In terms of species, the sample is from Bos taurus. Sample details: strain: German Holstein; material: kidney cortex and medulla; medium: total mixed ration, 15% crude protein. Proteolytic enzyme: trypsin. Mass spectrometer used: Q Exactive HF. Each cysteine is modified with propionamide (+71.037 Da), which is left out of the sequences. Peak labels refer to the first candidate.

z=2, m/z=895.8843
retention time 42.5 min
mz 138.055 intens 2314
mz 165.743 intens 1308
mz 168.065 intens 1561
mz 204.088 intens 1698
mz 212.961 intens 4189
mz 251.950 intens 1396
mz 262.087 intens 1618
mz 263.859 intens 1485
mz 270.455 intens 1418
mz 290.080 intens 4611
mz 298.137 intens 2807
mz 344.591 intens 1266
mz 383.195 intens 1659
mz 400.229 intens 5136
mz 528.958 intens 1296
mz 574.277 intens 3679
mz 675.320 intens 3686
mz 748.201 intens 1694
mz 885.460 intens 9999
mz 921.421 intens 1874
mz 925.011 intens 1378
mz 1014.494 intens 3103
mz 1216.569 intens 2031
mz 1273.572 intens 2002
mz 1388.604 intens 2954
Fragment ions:
- y3, 400.229
- y4, 574.277
- y5, 675.320
- y7, 885.460
- y8, 1014.494
- y10, 1216.569
- y11, 1273.572
- y12, 1388.604
- b2, 290.080
- a2, 262.087
Proposed sequence: DCLDGSDEPITCPQR
Estimated confidence: secure, 99%
Alternative assignments: none in contention
Formula: C71H115N21O29S2; Calculated mass: 1789.7611 Da; Precursor mass error: -3.9 ppm; Matched intensity: 59%; Backbone bonds with an ion: 9 of 14; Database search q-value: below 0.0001; Source protein: Low-density lipoprotein receptor-related protein 2 (LRP2, F1N6H1); Residues: 3534-3548; Protein's organism: Bos taurus; Precursor neutral mass: 1789.754 Da; Order not shown by the fragments: D1-C2, S6-D7, P9-I10, P13-R15